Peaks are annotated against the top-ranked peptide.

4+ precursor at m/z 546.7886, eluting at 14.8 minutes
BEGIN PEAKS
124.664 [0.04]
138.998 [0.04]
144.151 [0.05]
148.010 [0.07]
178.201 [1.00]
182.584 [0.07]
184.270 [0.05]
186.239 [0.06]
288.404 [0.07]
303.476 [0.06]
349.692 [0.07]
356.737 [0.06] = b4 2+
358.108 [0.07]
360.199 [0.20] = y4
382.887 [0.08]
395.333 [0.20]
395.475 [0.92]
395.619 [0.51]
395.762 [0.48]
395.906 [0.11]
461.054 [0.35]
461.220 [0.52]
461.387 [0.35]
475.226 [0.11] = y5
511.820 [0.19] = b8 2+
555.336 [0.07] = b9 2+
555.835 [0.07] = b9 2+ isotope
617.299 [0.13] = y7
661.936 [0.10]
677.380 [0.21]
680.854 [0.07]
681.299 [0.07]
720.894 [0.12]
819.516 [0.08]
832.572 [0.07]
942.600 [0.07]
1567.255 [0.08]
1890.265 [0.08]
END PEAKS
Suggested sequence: K[TMT6plex]PTRPAAASQDSQAADGAGR
How sure: moderate
Next best: [TMT6plex]-KPTRPAAASQDSQAADGAGR [very low]
The fragments leave the site open.
Protein: KN motif and ankyrin repeat domain-containing protein 2 (Kank2, Q8BX02)
Taxon: Mus musculus
Measured neutral mass: 2183.125 Da

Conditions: Biological source: Mus musculus. Experimental condition: run type: fraction series; material: liver; genotype: Hlcs floxed; time: 24 h fasted; tmt mix: eGFP-injected control and iCre-injected Hlcs liver knockout; fraction: 5. Cleavage enzyme: trypsin. MS instrument: Orbitrap Fusion Lumos | fragmentation: HCD.